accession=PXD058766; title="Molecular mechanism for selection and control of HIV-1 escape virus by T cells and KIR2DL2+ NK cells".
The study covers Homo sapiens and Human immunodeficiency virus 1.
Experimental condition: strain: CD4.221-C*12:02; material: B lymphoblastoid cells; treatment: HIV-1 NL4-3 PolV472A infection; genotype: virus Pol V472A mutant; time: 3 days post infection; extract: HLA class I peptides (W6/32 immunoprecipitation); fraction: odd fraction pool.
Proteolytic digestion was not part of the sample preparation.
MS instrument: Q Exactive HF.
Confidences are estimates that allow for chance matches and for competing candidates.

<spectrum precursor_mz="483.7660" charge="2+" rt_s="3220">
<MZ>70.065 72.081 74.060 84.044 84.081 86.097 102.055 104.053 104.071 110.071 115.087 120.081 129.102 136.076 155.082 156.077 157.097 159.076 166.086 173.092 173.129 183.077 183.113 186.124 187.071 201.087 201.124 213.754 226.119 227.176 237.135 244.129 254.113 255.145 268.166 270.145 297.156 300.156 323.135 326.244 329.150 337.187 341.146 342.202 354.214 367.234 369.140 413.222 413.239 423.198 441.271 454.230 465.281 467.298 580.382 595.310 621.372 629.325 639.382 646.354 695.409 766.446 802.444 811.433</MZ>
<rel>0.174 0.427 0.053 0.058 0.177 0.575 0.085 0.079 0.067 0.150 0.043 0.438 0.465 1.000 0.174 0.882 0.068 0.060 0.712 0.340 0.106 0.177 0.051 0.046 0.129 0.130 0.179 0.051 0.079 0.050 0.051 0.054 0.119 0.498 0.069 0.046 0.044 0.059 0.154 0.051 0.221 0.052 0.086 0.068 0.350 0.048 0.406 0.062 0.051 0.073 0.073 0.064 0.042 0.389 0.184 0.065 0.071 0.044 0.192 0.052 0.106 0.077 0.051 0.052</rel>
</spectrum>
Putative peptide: EAADLLVVH
Confidence: secure, 99%
Modified residues: none
Chemical formula: C43H71N11O14
Calculated monoisotopic mass: 965.5182 Da
Backbone bonds with an ion: 7 of 8
Protein's organism: Homo sapiens
Measured neutral mass: 965.517 Da
Fragment annotation: imm V (72.08); imm E-H2O (84.04); imm L/I (86.10); a1 (102.06); imm H (110.07); y1 (156.08); internal AD-CO (159.08); a2 (173.09); b2-H2O (183.08); internal AD (187.07); b2 (201.09); internal LL (227.18); y2-H2O (237.14); a3 (244.13); b3-H2O (254.11); y2 (255.15); internal ADL (300.16); internal LLV (326.24); internal DLL (342.20); y3 (354.21); b4-H2O (369.14); internal ADLL (413.24); internal DLLV (441.27); y4 (467.30); y5 (580.38); b6-H2O (595.31); y6 (695.41); y7 (766.45)